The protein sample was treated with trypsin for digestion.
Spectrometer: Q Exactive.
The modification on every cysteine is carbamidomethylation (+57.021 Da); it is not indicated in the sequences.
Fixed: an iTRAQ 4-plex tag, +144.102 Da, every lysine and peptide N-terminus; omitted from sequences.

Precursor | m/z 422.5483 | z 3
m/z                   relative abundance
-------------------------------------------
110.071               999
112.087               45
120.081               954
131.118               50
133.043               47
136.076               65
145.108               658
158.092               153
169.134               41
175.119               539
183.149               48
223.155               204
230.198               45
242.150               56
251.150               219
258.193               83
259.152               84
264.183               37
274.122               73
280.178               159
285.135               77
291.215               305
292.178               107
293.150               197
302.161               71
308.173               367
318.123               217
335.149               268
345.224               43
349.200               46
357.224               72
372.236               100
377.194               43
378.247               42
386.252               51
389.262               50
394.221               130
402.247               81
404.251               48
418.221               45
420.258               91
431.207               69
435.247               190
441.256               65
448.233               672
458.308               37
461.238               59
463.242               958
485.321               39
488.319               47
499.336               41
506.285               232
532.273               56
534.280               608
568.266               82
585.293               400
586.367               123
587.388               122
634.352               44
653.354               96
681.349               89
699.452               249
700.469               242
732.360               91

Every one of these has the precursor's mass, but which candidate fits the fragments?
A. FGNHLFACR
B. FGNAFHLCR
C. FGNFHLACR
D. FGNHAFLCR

B; FGNAFHLCR.

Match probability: 99%
Ions assigned:
H immonium: 110.071
b3: 463.242
F immonium: 120.081
y3: 448.233
cleaved tag: 145.108
b4: 534.280
y1: 175.119
y4: 585.293
y2: 335.149
a4: 506.285
HL internal: 251.150
y2-NH3: 318.123
HL-CO internal: 223.155
y4^2+: 293.150
a3: 435.247
y1-NH3: 158.092
b1: 292.178
a5: 653.354
y5: 732.360
b5: 681.349
y4-NH3: 568.266
FH internal: 285.135
LC internal: 274.122
y3-NH3: 431.207
C(cam) immonium: 133.043
b2: 349.200
R-NH3 immonium: 112.087
a1: 264.183